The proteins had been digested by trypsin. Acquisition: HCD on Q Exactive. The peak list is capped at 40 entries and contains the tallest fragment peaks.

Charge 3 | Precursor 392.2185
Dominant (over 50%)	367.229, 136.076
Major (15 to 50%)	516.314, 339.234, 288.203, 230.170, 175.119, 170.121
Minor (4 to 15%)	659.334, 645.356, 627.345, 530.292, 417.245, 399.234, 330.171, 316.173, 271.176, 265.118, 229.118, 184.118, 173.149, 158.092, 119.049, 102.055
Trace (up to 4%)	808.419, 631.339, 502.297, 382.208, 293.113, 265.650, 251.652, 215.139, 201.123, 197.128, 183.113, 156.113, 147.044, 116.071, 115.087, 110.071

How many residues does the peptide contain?
7 residues.

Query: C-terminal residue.
Arginine (R)

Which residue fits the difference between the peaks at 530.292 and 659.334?
The two peaks differ by 129.042; this matches glutamate (E), residue mass 129.043.

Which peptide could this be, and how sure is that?
(tmt)-HYEVEIR
How sure: 99%

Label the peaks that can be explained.
175.119 is y1, 288.203 is y2, 417.245 is y3, 516.314 is y4, 645.356 is y5, 808.419 is y6, 367.229 is b1, 184.118 is b1(2+), 530.292 is b2, 265.650 is b2(2+), 659.334 is b3, 330.171 is b3(2+), 158.092 is y1-NH3, 271.176 is y2-NH3, 399.234 is y3-H2O, 627.345 is y5-H2O, 339.234 is a1, 502.297 is a2, 631.339 is a3, 201.123 is int EV-CO, 229.118 is int EV, 265.118 is int YE-CO, 293.113 is int YE, 102.055 is imm E, 110.071 is imm H, 136.076 is imm Y, 230.170 is tag ion

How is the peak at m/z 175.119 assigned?
m/z 175.119 represents y1, namely the last residue (R), charge 1+.